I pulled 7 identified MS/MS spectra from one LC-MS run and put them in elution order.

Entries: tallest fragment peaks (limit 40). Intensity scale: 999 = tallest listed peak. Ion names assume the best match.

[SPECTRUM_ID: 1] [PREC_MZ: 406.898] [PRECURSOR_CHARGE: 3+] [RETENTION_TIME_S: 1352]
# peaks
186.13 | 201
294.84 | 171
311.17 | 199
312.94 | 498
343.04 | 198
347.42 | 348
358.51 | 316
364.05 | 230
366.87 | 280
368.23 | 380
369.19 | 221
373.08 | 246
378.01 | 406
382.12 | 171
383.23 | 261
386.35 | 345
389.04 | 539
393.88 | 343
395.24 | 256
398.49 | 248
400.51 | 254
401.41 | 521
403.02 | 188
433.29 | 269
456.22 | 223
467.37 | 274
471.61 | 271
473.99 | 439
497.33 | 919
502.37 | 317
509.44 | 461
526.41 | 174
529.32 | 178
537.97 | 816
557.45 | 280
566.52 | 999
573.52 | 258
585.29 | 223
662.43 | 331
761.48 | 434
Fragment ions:
ion	m/z
y12^2	566.52
y11^2	537.97
y10^2	509.44
y9^2	473.99
y7	761.48
y12^3	378.01
b9^2	393.88
y6	662.43
b12^3	358.51
b7 or y12-18^2	557.45
y4	433.29
Potential peptides: {"SGGAGKVTKSAQK": 0.99}
Chemical formula: C50H91N17O18 | Bonds covered: 8 of 12 | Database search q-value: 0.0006

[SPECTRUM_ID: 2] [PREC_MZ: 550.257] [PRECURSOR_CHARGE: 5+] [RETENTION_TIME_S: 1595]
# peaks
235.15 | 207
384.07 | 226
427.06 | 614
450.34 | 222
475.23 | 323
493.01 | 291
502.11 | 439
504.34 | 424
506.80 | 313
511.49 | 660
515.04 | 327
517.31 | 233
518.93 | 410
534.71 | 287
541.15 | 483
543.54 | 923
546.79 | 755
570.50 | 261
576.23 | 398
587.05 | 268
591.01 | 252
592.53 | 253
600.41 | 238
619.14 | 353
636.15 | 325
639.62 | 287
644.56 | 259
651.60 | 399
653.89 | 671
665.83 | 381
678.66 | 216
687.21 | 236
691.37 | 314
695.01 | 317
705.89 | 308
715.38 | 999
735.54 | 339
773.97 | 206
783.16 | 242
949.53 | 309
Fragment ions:
ion	m/z
y6	715.38
prec-18^5	546.79
b9^2	511.49
y13^2	735.54
y8	949.53
y10^2	592.53
b14^2	783.16
y5-18 or b16^3	600.41
b18^3	678.66
b14-18^2	773.97
Potential peptides: {"HHGDHSRGHQEAQSPHPHPVDQEK": 0.90}
Chemical formula: C114H167N43O38 | Bonds covered: 5 of 23 | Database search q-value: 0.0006

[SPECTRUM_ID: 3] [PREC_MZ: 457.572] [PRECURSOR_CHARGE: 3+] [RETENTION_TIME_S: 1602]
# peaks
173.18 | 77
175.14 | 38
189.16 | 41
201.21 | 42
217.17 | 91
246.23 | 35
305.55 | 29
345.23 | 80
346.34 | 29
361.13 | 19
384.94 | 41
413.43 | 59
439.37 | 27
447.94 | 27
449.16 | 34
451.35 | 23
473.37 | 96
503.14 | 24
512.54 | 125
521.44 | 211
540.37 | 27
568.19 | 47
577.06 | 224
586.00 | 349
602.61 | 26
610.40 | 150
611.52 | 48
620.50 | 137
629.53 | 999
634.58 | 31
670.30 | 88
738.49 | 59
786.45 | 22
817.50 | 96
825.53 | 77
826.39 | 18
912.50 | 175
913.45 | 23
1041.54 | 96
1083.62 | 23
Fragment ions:
ion	m/z
y11^2	629.53
y10^2	586.00
y10-18^2	577.06
y9^2	521.44
y8	912.50
y5	610.40
y11-18^2	620.50
y9-18^2	512.54
y4	473.37
y9	1041.54
y3	345.23
y7	825.53
y7^2	413.43
y6	738.49
y5 isotope	611.52
b2	201.21
y1	175.14
y2	246.23
y8-18^2	447.94
y8 isotope	913.45
y7 isotope	826.39
Potential peptides: {"ISEESSQHKVAR": 0.99}
Chemical formula: C56H95N19O21 | Bonds covered: 11 of 11 | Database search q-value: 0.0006

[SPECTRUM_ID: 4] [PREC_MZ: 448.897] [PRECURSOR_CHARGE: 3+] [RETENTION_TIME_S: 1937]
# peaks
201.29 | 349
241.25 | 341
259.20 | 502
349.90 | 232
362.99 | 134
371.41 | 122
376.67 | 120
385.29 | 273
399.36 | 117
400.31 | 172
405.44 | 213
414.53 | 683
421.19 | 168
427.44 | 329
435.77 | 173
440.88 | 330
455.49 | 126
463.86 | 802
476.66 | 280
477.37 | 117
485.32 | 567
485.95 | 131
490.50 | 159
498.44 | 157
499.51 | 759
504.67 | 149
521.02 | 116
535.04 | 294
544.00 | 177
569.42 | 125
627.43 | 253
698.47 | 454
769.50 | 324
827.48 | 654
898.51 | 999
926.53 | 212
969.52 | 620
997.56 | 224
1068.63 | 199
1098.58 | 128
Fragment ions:
ion	m/z
b9^2	463.86
b10^2	499.51
b8^2	414.53
b8	827.48
b7	698.47
b4	427.44
b11^2	535.04
b6	627.43
b7^2	349.90
b10	997.56
b8-18^2	405.44
b9	926.53
b11	1068.63
b12^3	400.31
b10-18^2	490.50
b5	498.44
a4	399.36
Potential peptides: {"ARKAAEAEVAAEE": 0.99}
Chemical formula: C55H93N17O22 | Bonds covered: 9 of 12 | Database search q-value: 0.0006

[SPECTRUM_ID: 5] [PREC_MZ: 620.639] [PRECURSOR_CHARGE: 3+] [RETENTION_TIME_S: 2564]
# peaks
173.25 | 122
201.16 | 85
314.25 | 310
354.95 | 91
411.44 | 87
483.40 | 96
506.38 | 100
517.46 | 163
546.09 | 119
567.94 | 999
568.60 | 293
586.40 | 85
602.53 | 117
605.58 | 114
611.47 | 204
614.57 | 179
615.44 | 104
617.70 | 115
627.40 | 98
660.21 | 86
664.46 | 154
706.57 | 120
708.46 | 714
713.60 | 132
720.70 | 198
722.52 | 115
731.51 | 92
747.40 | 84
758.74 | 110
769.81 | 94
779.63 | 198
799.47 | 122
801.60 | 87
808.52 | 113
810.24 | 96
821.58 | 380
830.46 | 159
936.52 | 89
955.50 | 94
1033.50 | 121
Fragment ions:
ion	m/z
y7	821.58
y9^2	517.46
y15^2	830.46
b7	713.60
a2	173.25
y9	1033.50
y6	706.57
y5	605.58
y4	506.38
y13^2	731.51
y8	936.52
y7^2	411.44
b2	201.16
Potential peptides: {"SLTPKEGNPDDTVVEMK": 0.99}
Chemical formula: C78H130N20O30S | Bonds covered: 9 of 16 | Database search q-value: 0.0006

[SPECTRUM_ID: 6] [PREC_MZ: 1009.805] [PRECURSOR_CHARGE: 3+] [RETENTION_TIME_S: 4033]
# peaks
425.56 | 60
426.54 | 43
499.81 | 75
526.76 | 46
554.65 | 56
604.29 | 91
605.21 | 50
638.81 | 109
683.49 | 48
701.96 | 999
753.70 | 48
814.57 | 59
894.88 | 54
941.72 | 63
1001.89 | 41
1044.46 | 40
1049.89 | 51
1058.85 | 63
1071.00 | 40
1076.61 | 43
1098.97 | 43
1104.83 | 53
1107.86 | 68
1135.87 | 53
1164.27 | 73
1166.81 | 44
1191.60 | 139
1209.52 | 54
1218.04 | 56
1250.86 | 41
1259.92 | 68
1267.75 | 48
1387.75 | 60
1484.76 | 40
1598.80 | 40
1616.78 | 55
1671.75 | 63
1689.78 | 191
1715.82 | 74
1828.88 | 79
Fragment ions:
ion	m/z
b14	1689.78
y5	604.29
b20^2	1164.27
b19^2	1107.86
b9	941.72
y7	814.57
b10	1104.83
y6-18	683.49
b11	1267.75
b17^2	1001.89
b11-17	1250.86
y17^2	1044.46
Potential peptides: {"EAKGLPVMDYYC[Carbamidomethyl]FDPSKIVLPPDDEE": 0.90}
Chemical formula: C136H203N29O45S2 | Bonds covered: 8 of 25 | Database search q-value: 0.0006

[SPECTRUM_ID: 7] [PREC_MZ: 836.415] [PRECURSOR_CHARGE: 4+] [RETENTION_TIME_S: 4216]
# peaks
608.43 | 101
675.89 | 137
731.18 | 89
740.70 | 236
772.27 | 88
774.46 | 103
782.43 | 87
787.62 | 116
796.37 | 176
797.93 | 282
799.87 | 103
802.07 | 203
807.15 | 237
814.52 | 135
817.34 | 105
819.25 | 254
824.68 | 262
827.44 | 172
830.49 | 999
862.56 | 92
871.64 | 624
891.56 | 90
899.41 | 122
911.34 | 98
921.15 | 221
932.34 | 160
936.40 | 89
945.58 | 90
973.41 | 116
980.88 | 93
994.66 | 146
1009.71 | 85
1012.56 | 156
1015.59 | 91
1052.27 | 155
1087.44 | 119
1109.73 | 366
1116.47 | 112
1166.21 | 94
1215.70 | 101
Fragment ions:
ion	m/z
y16^2	871.64
y20^2	1109.73
y15^2	797.93
y17^2	921.15
b17^2	932.34
b10	1012.56
y19^2	1052.27
y18^2	994.66
y13^2	675.89
b9	899.41
y21^2	1166.21
Potential peptides: {"AQALDNDGNLIDDFVFDEGTGDIGGRILHVR": 0.90}
Chemical formula: C144H224N42O50 | Bonds covered: 10 of 30 | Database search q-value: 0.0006

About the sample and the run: Sample: Pogona vitticeps. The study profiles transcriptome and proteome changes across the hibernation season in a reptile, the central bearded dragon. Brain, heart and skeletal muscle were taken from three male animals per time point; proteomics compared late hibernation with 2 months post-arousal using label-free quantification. Digested with trypsin. The instrument used was Orbitrap Fusion Lumos. Fragment masses are of low resolution, good to about 0.5 m/z.